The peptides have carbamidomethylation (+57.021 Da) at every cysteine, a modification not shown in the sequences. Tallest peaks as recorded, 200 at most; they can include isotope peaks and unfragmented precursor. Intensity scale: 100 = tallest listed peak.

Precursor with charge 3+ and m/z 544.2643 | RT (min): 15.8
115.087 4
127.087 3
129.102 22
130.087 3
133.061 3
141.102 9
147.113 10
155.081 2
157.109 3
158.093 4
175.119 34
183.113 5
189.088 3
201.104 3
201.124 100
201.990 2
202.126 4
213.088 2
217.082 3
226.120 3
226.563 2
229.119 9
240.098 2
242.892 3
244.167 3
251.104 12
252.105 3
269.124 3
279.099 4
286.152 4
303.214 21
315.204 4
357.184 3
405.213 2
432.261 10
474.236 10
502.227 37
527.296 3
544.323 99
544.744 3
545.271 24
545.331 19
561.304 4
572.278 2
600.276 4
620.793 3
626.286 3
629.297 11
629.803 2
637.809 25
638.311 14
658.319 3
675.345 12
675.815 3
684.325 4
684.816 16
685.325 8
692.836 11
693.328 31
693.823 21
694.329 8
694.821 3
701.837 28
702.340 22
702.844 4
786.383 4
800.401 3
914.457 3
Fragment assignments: y1 +R at 175.119 | y2 +K at 303.214 | y3 +E at 432.261 | y4 +E at 561.304 | y5 +N at 675.345 | y10^2 at 637.809 | y11^2 +Q at 701.837 | b2 +DL at 229.119 | b3 +Q at 357.184 | b10^2 at 600.276 | y1-H2O at 157.109 | y1-NH3 at 158.093 | y5-NH3 at 658.319 | y6-NH3 at 786.383 | y10-NH3^2 at 629.297 | y11-H2O^2 at 692.836 | y11-NH3^2 at 693.328 | a2 at 201.124 | a2 iso1 at 202.126 | y10-NH3^2 iso1 at 629.803 | y10^2 iso1 at 638.311 | y11-NH3^2 iso1 at 693.823 | y11-NH3^2 iso2 at 694.329 | y11^2 iso1 at 702.340 | y11^2 iso2 at 702.844
Best match: DLQARDEQNEEKR 0.99
Calculated monoisotopic mass: 1629.7707 Da; Mass error: +0.2 ppm; Explained intensity: 52%; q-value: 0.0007; Source protein: Myosin-11 (MYH11, P35749); Residues: 1579-1591; Taxon: Homo sapiens; Measured neutral mass: 1629.771 Da

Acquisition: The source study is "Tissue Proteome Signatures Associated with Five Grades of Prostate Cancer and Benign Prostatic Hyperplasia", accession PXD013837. In terms of species, the sample is from Homo sapiens. Experimental condition: material: prostate tissue; clinical group: benign prostatic hyperplasia. Digestion protease: trypsin. MS instrument: Q Exactive | fragmentation: HCD.